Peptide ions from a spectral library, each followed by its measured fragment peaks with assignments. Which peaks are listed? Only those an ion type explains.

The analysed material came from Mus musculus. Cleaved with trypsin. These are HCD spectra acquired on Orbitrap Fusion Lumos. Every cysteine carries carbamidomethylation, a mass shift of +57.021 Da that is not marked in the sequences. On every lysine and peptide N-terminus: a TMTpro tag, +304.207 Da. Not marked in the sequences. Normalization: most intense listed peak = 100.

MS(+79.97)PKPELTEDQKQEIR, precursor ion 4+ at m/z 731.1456
175.119	35	y1
288.203	34	y2
305.214	45	cleaved tag
408.260	8	a1
436.255	23	b1
505.276	100	b2-H3PO4
517.819	13	b4-H3PO4++
553.336	38	y6++
566.807	21	b4++
610.849	9	y7++
706.651	31	precursor-H3PO4++++
706.902	47	precursor-H3PO4++++ iso1
773.776	32	y14+++
782.437	8	y10++
895.486	61	y12++
1105.660	12	y6
1243.650	10	y15++
1789.954	19	y12
Confidence: almost certain, 99%

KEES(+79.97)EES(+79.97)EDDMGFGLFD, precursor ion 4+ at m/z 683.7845
120.081	100	imm. F
177.102	4	int. GF-CO
205.097	5	int. GF
262.119	5	int. GFG
281.113	23	y2
305.214	3	cleaved tag
369.262	6	b1++
433.783	7	b2++
498.305	7	b3++
532.816	6	b4-H3PO4++
597.337	15	b5-H3PO4++
661.858	8	b6-H3PO4++
710.847	3	b6++
737.517	2	b1
745.357	3	b7-H3PO4++
924.905	16	b10-H3PO4++
973.893	3	b10++
990.426	2	b11-H3PO4++
1018.934	6	b12-H3PO4++
Confidence: almost certain, 99%

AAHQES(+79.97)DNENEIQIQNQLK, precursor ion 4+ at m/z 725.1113
110.071	13	imm. H
226.082	13	int. NE-H2O
242.149	12	int. IQ
243.109	8	int. QN
244.092	8	int. NE
305.214	38	cleaved tag
376.251	14	b1
447.289	12	b2
451.320	100	y1
564.404	44	y2
570.273	11	b8-H3PO4++
584.347	17	b3
619.263	13	b8++
634.795	14	b9-H3PO4++
683.785	12	b9++
691.817	24	b10-H3PO4++
692.464	10	y3
712.405	12	b4
740.805	20	b10++
756.338	52	b11-H3PO4++
796.817	13	b11-NH3++
805.327	46	b11++
806.505	16	y4
841.449	11	b5
861.869	8	b12++
Confidence: almost certain, 99%